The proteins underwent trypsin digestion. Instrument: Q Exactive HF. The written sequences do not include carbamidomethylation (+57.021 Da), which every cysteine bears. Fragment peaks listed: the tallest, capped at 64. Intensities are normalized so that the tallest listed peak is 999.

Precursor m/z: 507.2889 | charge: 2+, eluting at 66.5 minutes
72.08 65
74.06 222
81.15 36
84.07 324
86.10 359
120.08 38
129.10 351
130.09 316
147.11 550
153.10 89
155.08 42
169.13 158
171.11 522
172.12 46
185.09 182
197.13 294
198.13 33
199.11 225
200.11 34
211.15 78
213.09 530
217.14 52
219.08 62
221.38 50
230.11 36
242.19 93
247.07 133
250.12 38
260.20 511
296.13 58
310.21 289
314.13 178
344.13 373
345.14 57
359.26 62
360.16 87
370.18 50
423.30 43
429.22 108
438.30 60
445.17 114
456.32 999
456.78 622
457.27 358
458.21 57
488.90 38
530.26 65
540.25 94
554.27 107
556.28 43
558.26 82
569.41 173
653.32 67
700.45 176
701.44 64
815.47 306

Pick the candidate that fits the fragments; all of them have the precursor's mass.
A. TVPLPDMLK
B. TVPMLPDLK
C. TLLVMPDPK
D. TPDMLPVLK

D, which is TPDMLPVLK. Matched b and y ions: 2 for A, 3 for B, 1 for C and 10 for D.

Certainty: 99%
Marked peaks:
mz,ion
147.11,y_1
260.20,y_2
359.26,y_3
456.32,y_4
700.45,y_6
815.47,y_7
199.11,b_2
314.13,b_3
445.17,b_4
558.26,b_5
129.10,y_1-H2O
130.09,y_1-NH3
242.19,y_2-H2O
438.30,y_4-H2O
296.13,b_3-H2O
540.25,b_5-H2O
74.06,a_1
530.26,a_5
169.13,int PV-CO
185.09,int PD-CO
197.13,int PV
213.09,int PD
219.08,int DM-CO
247.07,int DM
310.21,int LPV
344.13,int PDM
360.16,int DML
72.08,imm V
86.10,imm L/I